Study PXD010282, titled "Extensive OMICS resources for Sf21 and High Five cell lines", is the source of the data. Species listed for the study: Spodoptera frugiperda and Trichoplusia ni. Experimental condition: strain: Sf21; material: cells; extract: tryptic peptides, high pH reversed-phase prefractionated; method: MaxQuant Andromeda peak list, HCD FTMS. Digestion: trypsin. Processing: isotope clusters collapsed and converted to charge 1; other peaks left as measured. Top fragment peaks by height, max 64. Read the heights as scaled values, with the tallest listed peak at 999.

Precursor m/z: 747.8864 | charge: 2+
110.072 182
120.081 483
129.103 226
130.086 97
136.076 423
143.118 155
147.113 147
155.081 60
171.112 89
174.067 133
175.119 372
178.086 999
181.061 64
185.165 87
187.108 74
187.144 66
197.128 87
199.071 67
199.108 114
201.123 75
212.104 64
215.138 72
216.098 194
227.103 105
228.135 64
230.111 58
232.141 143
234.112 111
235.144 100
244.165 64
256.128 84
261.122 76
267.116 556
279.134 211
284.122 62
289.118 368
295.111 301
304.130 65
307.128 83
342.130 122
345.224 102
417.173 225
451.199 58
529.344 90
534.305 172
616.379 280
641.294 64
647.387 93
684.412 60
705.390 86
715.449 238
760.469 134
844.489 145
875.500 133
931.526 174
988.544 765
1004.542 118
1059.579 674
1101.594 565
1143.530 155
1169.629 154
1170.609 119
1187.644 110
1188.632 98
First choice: MYVPEDILPVYR
Match confidence: 99%
Mods: none
Formula: C70H107N15O19S
Calculated monoisotopic mass: 1493.7588 Da
Precursor mass error: -0.4 ppm
Explained intensity: 26%
Backbone bonds with an ion: 8 of 11
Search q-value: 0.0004
Taxon: Spodoptera frugiperda
Measured neutral mass: 1493.758 Da
Order not shown by the fragments: M1-Y2, P9-Y11
Assigned peaks: immonium Y at 136.076, y1 at 175.119, a2 at 267.116, b2 at 295.111, internal PED at 342.130, y4 at 534.305, y5 at 647.387, y6 at 760.469, y7 at 875.500, y8 at 1004.542, y9 at 1101.594